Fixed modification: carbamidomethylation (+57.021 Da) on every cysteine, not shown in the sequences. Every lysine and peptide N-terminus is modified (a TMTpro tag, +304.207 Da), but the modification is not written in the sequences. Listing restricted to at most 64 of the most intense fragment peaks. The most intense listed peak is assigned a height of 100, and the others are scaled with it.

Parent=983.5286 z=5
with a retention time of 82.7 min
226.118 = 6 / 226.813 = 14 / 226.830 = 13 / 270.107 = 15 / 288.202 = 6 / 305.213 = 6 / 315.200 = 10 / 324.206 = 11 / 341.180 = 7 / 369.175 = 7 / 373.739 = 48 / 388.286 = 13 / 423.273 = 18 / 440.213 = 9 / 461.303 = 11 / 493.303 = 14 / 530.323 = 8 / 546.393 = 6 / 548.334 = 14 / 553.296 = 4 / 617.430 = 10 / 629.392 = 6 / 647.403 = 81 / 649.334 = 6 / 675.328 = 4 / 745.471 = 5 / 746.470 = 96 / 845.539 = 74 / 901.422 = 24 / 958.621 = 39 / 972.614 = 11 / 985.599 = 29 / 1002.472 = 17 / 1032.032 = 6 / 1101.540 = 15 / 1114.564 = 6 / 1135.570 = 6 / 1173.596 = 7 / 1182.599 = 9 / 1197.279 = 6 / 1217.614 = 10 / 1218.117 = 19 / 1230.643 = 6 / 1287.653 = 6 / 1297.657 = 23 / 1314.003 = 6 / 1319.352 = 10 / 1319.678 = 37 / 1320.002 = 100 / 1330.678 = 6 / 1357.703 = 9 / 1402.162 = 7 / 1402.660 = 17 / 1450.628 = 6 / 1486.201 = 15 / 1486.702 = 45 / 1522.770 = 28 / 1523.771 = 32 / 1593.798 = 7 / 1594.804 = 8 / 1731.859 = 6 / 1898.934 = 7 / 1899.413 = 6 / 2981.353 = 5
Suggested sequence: GVSVVVLPGDVALKPAPEGATMHWYHAPQPVVTPEEEELR, 90%
Monoisotopic mass: 4912.6083 Da
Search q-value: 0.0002
Neutral mass: 4912.607 Da
Residues whose order the peaks leave open: G1-V2, P8-K14, P15-A16, P17-H26, P28-Q29, P30-V31, P34-E35, L39-R40
Explained peaks:
226.118  internal-PQ
270.107  internal-PGD
288.202  y_2
305.213  tag ion
369.175  internal-PGDV
440.213  internal-PGDVA
461.303  b_2
530.323  b_3-H2O
546.393  internal-LK
548.334  b_3
553.296  internal-PGDVAL
617.430  internal-ALK
629.392  b_4-H2O
647.403  b_4
649.334  y_11 2+
675.328  y_5
746.470  b_5
845.539  b_6
901.422  y_7
958.621  b_7
1002.472  y_8
1101.540  y_9
1182.599  y_10-H2O
1297.657  y_11
1402.162  y_24 2+
1402.660  y_24 2+ M+1
1486.201  y_26 2+
1486.702  y_26 2+ M+1
1522.770  y_13
1523.771  y_13 M+1
1593.798  y_14
1594.804  y_14 M+1

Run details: Proteolysis was carried out with trypsin. Recorded on Orbitrap Fusion Lumos.